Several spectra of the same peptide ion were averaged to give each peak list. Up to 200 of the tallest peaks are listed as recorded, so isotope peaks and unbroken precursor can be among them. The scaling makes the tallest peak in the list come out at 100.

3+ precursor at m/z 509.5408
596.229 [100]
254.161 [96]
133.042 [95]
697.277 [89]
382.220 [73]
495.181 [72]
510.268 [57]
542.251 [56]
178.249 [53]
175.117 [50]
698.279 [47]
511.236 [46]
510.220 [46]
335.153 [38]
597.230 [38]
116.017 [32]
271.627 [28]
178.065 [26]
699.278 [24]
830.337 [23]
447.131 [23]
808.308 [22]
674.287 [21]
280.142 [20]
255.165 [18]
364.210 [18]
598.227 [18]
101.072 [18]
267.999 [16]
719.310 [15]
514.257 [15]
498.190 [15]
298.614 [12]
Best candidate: RPQC[+57.0215]C[+57.0215]QTTC[+57.0215]C[+57.0215]R (firm, 99%)
Mods: carbamidomethylation on C4, carbamidomethylation on C5, carbamidomethylation on C9 and carbamidomethylation on C10
Molecular formula: C55H95N23O20S4
Protein: Keratin-associated protein 4-4 (KRTAP4-4, Q9BYR3)
Peak identities: 101.072 [immonium Q] | 133.042 [immonium C(cam)] | 175.117 [y(1)] | 254.161 [b(2)] | 255.165 [b(2) 13C] | 271.627 [b(4)++] | 298.614 [y(4)++] | 335.153 [y(2)] | 364.210 [b(3)-H2O] | 382.220 [b(3)] | 495.181 [y(3)] | 514.257 [a(4)] | 542.251 [b(4)] | 596.229 [y(4)] | 597.230 [y(4) 13C] | 598.227 [y(4) 13C2] | 697.277 [y(5)] | 698.279 [y(5) 13C] | 699.278 [y(5) 13C2] | 808.308 [y(6)-NH3] | 830.337 [b(6)]

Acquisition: The origin of the sample is Homo sapiens. Fragmentation was carried out by HCD.